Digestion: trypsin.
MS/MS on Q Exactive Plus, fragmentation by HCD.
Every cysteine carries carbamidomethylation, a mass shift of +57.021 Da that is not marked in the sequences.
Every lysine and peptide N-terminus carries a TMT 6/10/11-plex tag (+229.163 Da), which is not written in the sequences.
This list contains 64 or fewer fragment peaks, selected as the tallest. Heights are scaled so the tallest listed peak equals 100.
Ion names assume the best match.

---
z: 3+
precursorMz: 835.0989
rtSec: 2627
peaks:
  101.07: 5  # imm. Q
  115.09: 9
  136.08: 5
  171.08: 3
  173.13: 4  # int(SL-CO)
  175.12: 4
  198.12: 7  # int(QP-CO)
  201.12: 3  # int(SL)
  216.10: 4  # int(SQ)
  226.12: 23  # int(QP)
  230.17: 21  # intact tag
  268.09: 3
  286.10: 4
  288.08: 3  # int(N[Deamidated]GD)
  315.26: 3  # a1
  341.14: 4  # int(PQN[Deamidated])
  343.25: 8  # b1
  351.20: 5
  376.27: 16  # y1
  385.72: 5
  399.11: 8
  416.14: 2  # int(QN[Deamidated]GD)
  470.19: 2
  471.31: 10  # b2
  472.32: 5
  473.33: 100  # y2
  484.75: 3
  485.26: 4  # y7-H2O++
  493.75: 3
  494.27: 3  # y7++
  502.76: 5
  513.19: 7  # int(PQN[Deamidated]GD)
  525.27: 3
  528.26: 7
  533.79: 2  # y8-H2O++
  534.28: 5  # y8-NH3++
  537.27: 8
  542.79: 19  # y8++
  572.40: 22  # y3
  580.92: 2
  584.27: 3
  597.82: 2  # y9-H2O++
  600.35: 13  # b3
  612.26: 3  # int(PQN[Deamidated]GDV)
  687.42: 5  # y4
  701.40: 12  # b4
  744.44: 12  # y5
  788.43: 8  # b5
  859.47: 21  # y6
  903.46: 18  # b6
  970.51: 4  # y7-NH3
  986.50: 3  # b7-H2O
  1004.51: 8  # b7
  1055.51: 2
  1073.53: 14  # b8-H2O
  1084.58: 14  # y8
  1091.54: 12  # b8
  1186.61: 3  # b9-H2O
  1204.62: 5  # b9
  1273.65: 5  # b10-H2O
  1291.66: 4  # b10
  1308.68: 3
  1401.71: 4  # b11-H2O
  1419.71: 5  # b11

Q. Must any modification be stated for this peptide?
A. Yes, the following: deamidation on N14.

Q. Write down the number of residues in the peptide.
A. Peptide length = 19 residues.

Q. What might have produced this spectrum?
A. LQETSDTSLSQPQN[Deamidated]GDVPK, probability 99%

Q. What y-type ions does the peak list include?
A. y1, y2, y3, y4, y5, y6, y7 and y8.